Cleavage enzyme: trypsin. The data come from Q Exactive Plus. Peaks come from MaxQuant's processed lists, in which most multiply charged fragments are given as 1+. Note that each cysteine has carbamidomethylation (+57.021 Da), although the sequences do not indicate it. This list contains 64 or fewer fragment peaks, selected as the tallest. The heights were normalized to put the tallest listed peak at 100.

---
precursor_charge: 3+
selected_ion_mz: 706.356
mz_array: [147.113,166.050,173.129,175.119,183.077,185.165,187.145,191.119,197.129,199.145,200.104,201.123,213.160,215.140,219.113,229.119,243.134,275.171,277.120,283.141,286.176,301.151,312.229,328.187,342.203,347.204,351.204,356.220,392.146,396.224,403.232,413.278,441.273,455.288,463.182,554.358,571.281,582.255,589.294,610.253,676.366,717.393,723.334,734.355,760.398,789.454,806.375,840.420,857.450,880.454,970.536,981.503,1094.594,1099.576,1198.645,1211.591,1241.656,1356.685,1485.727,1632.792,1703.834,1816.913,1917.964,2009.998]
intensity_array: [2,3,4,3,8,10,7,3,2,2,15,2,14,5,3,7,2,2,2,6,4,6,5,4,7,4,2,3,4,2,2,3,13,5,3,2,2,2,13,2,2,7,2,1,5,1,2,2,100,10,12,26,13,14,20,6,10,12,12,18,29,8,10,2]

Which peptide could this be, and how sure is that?
AQTIAFEDFITYKGEQGAK
Match confidence: 99%
Close rivals: none

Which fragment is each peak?
y1 147.113, y3 275.171, y4 403.232, y6 589.294, y7 717.393, y8 880.454, y9 981.503, y10 1094.594, y11 1241.656, y12 1356.685, y13 1485.727, y14 1632.792, y15 1703.834, y16 1816.913, y17 1917.964, b2 200.104, b3 301.151, y2-NH3 201.123, y6-H2O 571.281, y13-H2O 2+ 734.355, b2-NH3 183.077, b3-H2O 283.141, b4-H2O 396.224, TI-CO internal 187.145, AF-CO internal 191.119, TI-H2O internal 197.129, TI internal 215.140, AF internal 219.113, FE internal 277.120, TIA internal 286.176, FED internal 392.146, AFED internal 463.182

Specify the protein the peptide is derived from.
Ribosome-binding ATPase YchF (ychF, A0A0P8L6A6), residues 320 to 338 (shared; other genes: 1).

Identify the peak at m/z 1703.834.
Ion: y15. m/z: 1703.834. Corresponds to the last 15 residues (AFEDFITYKGEQGAK), charge 1+.

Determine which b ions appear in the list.
b2 and b3.